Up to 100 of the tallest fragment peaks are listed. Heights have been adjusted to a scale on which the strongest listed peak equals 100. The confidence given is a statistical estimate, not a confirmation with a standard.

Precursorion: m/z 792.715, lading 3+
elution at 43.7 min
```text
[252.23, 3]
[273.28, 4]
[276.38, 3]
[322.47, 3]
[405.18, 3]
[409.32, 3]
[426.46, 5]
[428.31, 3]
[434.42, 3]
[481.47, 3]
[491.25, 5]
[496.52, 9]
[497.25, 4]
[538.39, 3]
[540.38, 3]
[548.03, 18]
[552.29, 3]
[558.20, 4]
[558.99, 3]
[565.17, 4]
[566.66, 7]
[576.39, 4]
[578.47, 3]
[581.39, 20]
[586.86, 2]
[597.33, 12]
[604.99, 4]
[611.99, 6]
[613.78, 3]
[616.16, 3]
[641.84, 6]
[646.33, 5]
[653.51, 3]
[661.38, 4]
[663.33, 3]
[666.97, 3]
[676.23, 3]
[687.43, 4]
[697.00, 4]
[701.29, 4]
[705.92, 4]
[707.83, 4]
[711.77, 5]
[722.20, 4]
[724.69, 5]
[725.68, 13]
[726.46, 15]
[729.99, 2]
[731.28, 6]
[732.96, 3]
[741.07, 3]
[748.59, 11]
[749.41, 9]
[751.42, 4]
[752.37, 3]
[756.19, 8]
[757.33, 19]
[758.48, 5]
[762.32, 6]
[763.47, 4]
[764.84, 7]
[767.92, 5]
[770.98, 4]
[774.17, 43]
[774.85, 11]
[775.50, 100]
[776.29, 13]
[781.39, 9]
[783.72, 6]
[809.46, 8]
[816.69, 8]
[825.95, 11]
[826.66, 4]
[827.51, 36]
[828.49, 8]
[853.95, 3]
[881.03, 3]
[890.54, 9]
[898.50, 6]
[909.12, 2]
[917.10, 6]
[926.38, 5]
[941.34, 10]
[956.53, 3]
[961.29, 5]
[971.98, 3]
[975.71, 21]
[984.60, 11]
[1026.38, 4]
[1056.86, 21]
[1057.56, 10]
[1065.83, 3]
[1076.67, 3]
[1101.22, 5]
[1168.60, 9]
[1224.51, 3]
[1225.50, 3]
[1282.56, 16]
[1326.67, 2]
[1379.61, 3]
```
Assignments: 409.32 [y3] | 496.52 [y4] | 548.03 [y10++] | 581.39 [b6] | 597.33 [y5] | 705.92 [y14++] | 726.46 [y6] | 751.42 [b8] | 752.37 [b8 13C] | 775.50 [b17++] | 809.46 [y7-H2O] | 825.95 [b18++] | 827.51 [y7] | 828.49 [y7 13C] | 890.54 [b19++] | 898.50 [y18++] | 941.34 [b20++] | 975.71 [b21-H2O++] | 984.60 [b21++] | 1076.67 [y10-H2O] | 1168.60 [b12] | 1282.56 [b14]
Possible sequences:
1. FGYGGVAVTNAMGGPAVTETSYAR - 99%
Mods: none; Calculated monoisotopic mass: 2375.1216 Da; Bonds covered: 10 of 23; Measured neutral mass: 2375.123 Da

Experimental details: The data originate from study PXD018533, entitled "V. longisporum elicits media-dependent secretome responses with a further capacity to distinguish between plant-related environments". The biological source of the sample is Verticillium longisporum. Proteolytic enzyme: trypsin. Acquisition: CID on LTQ Orbitrap Velos. Fragments were measured at unit resolution, so match them within 0.5 m/z.